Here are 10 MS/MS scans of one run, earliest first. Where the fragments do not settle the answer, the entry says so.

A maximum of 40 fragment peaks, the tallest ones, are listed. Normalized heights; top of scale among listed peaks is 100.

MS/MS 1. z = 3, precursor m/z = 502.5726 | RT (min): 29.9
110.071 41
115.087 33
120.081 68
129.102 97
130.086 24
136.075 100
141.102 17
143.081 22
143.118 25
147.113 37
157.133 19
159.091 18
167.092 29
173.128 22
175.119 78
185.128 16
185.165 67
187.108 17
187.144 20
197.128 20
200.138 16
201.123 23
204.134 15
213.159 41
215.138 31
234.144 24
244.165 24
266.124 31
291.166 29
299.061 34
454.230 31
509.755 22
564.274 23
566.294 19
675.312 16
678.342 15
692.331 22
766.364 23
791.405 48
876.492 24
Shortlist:
1) AAAH[+57.0215]WESLEYGSK (doubtful)
2) AAAHWE[+57.0215]SLEYGSK (doubtful)
3) AAAHWESLE[+57.0215]YGSK (doubtful)
Ions assigned for the first candidate: 110.071 is imm(H), 115.087 is a2, 129.102 is y1-H2O, 130.086 is y1-NH3, 136.075 is imm(Y), 143.081 is b2, 147.113 is y1, 159.091 is imm(W), 234.144 is y2, 291.166 is y3, 454.230 is y4, 678.342 is y6-H2O, 766.364 is y7-NH3

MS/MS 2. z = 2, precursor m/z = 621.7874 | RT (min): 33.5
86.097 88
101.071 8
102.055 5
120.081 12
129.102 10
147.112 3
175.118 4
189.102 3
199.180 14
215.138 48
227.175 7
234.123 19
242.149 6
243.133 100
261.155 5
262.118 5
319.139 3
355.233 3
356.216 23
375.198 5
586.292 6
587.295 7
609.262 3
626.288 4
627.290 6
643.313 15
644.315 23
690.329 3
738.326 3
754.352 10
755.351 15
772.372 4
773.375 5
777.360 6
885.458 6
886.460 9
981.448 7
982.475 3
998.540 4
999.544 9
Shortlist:
1) [+57.0215]-GFGFSGSSFHR (doubtful)
Ions assigned: 120.081 is imm(F), 175.118 is y1, 234.123 is a2, 262.118 is b2, 319.139 is b3, 690.329 is y6, 777.360 is y7, 981.448 is y9

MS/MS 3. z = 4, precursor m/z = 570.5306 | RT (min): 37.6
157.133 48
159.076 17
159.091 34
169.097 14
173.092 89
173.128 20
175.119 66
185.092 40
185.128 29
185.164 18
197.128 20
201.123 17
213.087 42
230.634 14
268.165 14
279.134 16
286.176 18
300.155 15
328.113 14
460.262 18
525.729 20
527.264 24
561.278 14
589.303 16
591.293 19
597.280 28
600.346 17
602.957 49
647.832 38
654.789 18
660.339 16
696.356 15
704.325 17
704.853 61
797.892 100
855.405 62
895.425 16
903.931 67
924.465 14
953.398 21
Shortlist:
1) TALADPDWNLQHVGQGDERR picked at isotope +1 (confident)
PTMs: none; Monoisotopic mass: 2277.0887 Da
Ions assigned: 157.133 is int AL-CO, 159.091 is imm(W), 173.092 is b2, 175.119 is y1, 185.092 is int DP-CO, 185.128 is int AL, 213.087 is int DP, 230.634 is y3²⁺, 268.165 is b3-H2O, 286.176 is b3, 300.155 is int LAD, 328.113 is int DPD, 460.262 is y3, 527.264 is y9²⁺, 591.293 is y10²⁺, 602.957 is y15³⁺, 647.832 is y11²⁺, 704.853 is y12²⁺, 797.892 is y13²⁺, 855.405 is y14²⁺, 895.425 is y15-NH3²⁺, 903.931 is y15²⁺

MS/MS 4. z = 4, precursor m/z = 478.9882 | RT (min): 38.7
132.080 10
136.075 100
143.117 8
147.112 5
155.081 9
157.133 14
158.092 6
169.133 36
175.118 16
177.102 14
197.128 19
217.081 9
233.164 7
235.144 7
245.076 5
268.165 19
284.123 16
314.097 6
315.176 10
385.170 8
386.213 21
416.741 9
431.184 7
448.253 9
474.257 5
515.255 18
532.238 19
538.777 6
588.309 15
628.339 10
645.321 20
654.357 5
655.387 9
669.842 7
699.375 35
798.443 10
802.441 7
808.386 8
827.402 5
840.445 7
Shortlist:
1) LN[+0.9840]AYDTVSAHWTHIQR (doubtful)
Ions assigned: 136.075 is imm(Y), 158.092 is y1-NH3, 175.118 is y1, 654.357 is y5, 840.445 is y6

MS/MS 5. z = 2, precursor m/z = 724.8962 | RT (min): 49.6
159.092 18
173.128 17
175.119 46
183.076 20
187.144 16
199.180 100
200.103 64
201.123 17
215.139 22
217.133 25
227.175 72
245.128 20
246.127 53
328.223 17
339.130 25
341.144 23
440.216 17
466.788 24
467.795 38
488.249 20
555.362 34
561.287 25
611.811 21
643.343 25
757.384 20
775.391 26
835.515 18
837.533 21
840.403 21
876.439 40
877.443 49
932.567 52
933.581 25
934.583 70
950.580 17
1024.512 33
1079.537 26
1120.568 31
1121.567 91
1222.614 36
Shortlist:
1) LITPFTSTVSPER picked at isotope +1 (confident)
PTMs: none; Monoisotopic mass: 1446.7718 Da
Ions assigned: 175.119 is y1, 199.180 is a2, 227.175 is b2, 328.223 is b3, 488.249 is y4, 757.384 is y7-H2O, 775.391 is y7, 876.439 is y8, 877.443 is y8 13C, 1120.568 is y10, 1121.567 is y10 13C

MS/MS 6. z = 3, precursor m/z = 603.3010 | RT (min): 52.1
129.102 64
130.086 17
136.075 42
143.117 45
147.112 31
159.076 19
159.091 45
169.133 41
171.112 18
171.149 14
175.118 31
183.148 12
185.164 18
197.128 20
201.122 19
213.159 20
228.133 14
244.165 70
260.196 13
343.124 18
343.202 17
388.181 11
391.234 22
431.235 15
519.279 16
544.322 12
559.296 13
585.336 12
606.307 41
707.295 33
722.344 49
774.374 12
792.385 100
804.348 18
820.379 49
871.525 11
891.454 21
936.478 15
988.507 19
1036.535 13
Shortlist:
1) NSDKFDLPVWSD[+57.0215]TVK (leaning)
Ions assigned: 129.102 is y1-H2O, 130.086 is y1-NH3, 147.112 is y1, 159.091 is imm(W), 169.133 is int PV-CO, 197.128 is int PV, 201.122 is int TV, 388.181 is y6-NH3²⁺, 519.279 is y4, 606.307 is y5, 707.295 is b6, 774.374 is y6-H2O, 792.385 is y6, 820.379 is b7, 891.454 is y7, 988.507 is y8

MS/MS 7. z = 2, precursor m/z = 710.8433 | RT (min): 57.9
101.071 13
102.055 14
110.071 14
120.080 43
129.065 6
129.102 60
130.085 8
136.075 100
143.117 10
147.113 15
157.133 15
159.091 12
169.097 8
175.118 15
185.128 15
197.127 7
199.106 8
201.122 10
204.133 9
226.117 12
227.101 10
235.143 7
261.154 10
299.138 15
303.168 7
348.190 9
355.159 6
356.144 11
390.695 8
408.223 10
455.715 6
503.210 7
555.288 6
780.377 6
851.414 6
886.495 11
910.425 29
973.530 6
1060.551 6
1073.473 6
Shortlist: not identified

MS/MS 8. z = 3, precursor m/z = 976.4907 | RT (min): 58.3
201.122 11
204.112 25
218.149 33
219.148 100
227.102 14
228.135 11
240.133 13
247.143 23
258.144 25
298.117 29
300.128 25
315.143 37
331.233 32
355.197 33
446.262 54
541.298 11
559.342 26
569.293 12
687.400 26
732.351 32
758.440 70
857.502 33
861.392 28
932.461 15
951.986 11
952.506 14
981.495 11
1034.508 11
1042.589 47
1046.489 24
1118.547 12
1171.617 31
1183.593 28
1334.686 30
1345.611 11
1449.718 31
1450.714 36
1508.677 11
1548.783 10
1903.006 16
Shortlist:
1) FVWQNGQYPEKVDYEGQVAQIDLAK picked at isotope +2 (leaning)
2) FVWQN[+0.9840]GQYPEKVDYEGQVAQIDLAK picked at isotope +1 (doubtful)
Ions assigned for the first candidate: 201.122 is y2-NH3, 218.149 is y2, 219.148 is a2, 227.102 is int PE, 228.135 is int QV, 240.133 is int EK-H2O, 247.143 is b2, 258.144 is int EK, 300.128 is int QNG, 315.143 is int WQ, 331.233 is y3, 355.197 is int PEK, 446.262 is y4, 559.342 is y5, 569.293 is int PEKVD, 687.400 is y6, 732.351 is b6, 758.440 is y7, 857.502 is y8, 951.986 is y17²⁺, 1042.589 is y10, 1171.617 is y11, 1334.686 is y12, 1449.718 is y13, 1450.714 is y13 13C, 1548.783 is y14, 1903.006 is y17

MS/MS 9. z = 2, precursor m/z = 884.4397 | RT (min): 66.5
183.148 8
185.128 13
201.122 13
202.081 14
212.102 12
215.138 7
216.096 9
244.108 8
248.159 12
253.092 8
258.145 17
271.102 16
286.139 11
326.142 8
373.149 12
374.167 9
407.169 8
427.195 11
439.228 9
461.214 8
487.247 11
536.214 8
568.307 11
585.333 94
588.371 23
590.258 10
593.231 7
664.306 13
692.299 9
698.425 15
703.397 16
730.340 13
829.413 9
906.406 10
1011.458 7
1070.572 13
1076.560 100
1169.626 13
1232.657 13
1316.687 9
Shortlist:
1) NSSYFVE[+57.0215]WIPNNLK (tentative)
Ions assigned: 202.081 is b2, 271.102 is b3-H2O, 326.142 is int PNN, 439.228 is int IPNN, 568.307 is y5-NH3, 585.333 is y5, 698.425 is y6, 1070.572 is y8, 1169.626 is y9, 1316.687 is y10

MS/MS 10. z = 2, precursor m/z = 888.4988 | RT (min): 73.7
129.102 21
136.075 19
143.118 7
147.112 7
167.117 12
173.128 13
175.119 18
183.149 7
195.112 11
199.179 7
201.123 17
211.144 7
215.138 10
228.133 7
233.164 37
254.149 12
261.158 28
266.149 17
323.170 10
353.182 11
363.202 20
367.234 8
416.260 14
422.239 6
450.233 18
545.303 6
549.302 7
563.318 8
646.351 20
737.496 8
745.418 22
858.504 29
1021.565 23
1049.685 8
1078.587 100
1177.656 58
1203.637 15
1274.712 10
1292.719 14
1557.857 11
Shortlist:
1) LTDVAVRPSAGPHARTK (doubtful)
2) [+57.0215]-AILPFVASFQGSRLGR (doubtful)
Ions assigned for the first candidate: 129.102 is y1-H2O, 147.112 is y1, 215.138 is b2, 1021.565 is y10, 1177.656 is y11

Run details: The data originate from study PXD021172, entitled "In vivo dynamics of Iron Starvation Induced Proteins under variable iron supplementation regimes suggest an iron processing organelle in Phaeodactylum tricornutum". Sample from Phaeodactylum tricornutum. Conditions of this sample: material: cells. Digestion: trypsin. Acquisition instrument: Q Exactive Plus.